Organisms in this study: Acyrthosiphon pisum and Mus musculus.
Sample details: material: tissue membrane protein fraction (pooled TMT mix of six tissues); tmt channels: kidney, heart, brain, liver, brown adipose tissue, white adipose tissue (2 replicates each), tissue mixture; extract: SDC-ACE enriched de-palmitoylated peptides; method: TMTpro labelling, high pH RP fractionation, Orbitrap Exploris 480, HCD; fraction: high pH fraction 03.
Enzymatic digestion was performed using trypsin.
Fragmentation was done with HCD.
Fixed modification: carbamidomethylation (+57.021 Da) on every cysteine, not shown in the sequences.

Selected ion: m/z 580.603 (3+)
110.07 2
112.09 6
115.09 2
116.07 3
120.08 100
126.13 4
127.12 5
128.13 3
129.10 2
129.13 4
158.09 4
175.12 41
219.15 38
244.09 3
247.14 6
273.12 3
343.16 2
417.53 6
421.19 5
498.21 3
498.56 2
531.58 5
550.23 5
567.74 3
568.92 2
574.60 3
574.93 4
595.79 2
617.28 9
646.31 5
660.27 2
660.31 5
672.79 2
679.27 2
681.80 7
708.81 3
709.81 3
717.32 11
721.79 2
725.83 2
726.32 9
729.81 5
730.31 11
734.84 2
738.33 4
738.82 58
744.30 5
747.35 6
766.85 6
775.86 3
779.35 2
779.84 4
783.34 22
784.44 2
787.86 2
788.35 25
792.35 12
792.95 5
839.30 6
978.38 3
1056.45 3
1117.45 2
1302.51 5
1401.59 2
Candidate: FVNEVRRCEEMDR
Probability correct: 0.99
Next best: n/a
Chemical formula: C70H114N24O24S2
Matched intensity: 74%
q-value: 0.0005
From protein: V-type proton ATPase 116 kDa subunit a 1 (Atp6v0a1, Q9Z1G4)
Residues: 51-63
Taxon: Mus musculus
Precursor neutral mass: 1738.787 Da
Assigned peaks: 112.09 imm(R-NH3); 120.08 imm(F); 158.09 y1-NH3; 175.12 y1; 219.15 a2; 244.09 int NE; 247.14 b2; 273.12 y2-NH3; 343.16 int VNE; 421.19 y3; 498.21 y7 2+; 498.56 y11 3+; 531.58 y12 3+; 550.23 y4; 567.74 y8-NH3 2+; 574.60 precursor-H2O 3+; 574.93 precursor-NH3 3+; 595.79 b9 2+; 617.28 y9-NH3 2+; 660.31 b10 2+; 679.27 y5; 681.80 y10-NH3 2+; 717.32 b11-NH3 2+; 725.83 b11 2+; 738.33 y11-H2O 2+; 738.82 y11-NH3 2+; 783.34 b12 2+; 787.86 y12-H2O 2+; 788.35 y12-NH3 2+; 839.30 y6; 978.38 y7-NH3